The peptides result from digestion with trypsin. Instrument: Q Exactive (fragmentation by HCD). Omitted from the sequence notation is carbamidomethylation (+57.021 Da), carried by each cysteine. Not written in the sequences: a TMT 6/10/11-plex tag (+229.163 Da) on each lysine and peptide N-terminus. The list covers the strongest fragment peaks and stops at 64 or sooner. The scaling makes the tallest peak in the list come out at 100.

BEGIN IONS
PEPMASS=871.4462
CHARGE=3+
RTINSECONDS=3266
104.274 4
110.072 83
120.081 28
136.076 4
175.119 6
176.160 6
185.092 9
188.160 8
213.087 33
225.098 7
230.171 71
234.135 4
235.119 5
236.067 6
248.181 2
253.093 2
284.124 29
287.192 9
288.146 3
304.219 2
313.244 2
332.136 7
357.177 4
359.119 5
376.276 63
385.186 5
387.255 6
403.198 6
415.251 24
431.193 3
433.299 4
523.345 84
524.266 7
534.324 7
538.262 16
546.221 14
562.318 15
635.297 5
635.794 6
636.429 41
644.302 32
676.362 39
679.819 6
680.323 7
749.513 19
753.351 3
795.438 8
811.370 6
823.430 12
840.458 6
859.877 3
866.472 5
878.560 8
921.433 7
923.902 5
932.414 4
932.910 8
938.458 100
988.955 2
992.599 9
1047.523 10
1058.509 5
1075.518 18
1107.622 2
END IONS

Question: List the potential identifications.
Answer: GQFNFDHPDAFDNELIFK, probability 99%

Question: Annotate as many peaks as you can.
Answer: 376.276 y1; 523.345 y2; 636.429 y3; 749.513 y4; 878.560 y5; 992.599 y6; 1107.622 y7; 287.192 b1; 415.251 b2; 562.318 b3; 676.362 b4; 823.430 b5; 938.458 b6; 1075.518 b7; 538.262 b7^2+; 644.302 b9^2+; 679.819 b10^2+; 753.351 b11^2+; 932.414 b14^2+; 988.955 b15^2+; 921.433 b6-NH3; 635.297 b9-H2O^2+; 635.794 b9-NH3^2+; 923.902 b14-NH3^2+; 387.255 a2; 534.324 a3; 795.438 a5; 1047.523 a7; 185.092 internal PD-CO; 213.087 internal PD; 225.098 internal DH-CO; 235.119 internal HP; 253.093 internal DH; 284.124 internal PDA; 357.177 internal NEL; 359.119 internal DNE; 431.193 internal PDAF; 546.221 internal PDAFD; 110.072 immonium H; 120.081 immonium F; 230.171 cleaved tag; 680.323 b10^2+ iso1; 932.910 b14^2+ iso1

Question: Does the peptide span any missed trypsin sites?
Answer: No site was missed.

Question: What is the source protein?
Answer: Uridine-cytidine kinase 2 (Uck2, Q99PM9), residues 79 to 96.

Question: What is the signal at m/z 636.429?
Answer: The identity of the m/z 636.429 peak is y3: the last 3 residues (IFK), charge 1+.